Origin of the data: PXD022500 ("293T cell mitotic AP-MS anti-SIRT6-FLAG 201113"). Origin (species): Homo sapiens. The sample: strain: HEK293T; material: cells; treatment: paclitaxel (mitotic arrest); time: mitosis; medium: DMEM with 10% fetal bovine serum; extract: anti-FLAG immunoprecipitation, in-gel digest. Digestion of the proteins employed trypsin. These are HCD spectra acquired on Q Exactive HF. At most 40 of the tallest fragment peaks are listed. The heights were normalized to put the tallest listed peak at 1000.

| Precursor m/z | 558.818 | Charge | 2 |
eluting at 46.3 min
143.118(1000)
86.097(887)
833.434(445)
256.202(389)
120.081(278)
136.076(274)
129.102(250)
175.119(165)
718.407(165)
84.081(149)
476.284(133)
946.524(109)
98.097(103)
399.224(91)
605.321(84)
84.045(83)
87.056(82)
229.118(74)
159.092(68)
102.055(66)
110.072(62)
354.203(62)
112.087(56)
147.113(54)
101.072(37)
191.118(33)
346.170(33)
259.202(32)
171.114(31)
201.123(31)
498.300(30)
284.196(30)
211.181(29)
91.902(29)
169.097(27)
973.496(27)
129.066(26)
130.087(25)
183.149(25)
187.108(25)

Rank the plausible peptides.
[Carbamidomethyl]-LLDLELTSR
Confidence in the match: 0.90
Runners-up: none

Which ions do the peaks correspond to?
{"Imm-E-H2O": 84.045, "Imm-L/I": 86.097, "Imm-E": 102.055, "Imm-R-NH3": 112.087, "a1": 143.118, "b1": 171.114, "y1": 175.119, "internal LD-CO": 201.123, "internal LD": 229.118, "a2": 256.202, "b2": 284.196, "y3-NH3": 346.170, "b3": 399.224, "y4": 476.284, "y5": 605.321, "y6": 718.407, "y7": 833.434, "y8": 946.524}

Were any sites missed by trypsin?
It has none.